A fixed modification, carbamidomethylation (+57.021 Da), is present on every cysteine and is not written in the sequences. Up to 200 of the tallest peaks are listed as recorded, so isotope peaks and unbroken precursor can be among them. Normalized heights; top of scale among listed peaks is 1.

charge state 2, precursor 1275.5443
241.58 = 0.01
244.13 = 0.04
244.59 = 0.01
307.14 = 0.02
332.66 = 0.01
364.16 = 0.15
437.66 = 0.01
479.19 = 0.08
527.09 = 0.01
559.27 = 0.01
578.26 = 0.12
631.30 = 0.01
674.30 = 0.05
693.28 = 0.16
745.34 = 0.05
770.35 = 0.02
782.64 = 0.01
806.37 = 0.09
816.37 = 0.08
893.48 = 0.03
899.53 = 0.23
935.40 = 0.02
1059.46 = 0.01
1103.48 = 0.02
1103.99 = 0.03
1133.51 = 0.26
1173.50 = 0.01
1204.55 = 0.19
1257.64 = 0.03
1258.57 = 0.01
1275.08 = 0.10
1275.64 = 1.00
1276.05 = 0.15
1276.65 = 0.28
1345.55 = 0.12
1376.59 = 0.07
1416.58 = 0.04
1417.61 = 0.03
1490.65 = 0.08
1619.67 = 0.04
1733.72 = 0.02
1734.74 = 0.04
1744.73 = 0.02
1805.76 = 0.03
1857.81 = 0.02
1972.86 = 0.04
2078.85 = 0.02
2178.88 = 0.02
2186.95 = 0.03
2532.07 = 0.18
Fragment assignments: 307.14: y(2) +CK, 364.16: y(3) +G, 479.19: y(4) +N(deam), 578.26: y(5) +V, 693.28: y(6) +D, 806.37: y(7) +I, 1133.51: y(10) +PTE, 1204.55: y(11) +A, 1376.59: y(13) +GD, 1490.65: y(14) +N, 1619.67: y(15) +E, 1733.72: y(16) +N, 1103.48: y(21)(2+), 559.27: b(5), 674.30: b(6) +D, 745.34: b(7) +A, 816.37: b(8) +A, 1059.46: b(10) +NE, 1173.50: b(11) +N, 1345.55: b(13) +GD, 1416.58: b(14) +A, 244.13: int DK, 1103.99: y(21)(2+)+i, 1417.61: b(14)+i, 1734.74: y(16)+i
ID: VEDKSDAANENGDAPTEIDVN(deam)GCK as its M+1 isotope, probability 70% or VEDKSDAAN(deam)ENGDAPTEIDVN(deam)GCK, probability 10% or VEDKSDAANEN(deam)GDAPTEIDVN(deam)GCK, probability 10%
Protein match: Conserved repeat domain protein (Fjoh_3952, A5FCV7)
Residues: 3069-3092
Protein's organism: Flavobacterium johnsoniae
Observed mass: 2549.074 Da (M+1 peak)

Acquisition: Species of origin: Flavobacterium johnsoniae. Protease for the digest: trypsin. What were the spectra measured on? Q Exactive Plus. These are deconvoluted peaks, so an ion of higher charge, the precursor included, can appear at its 1+ m/z.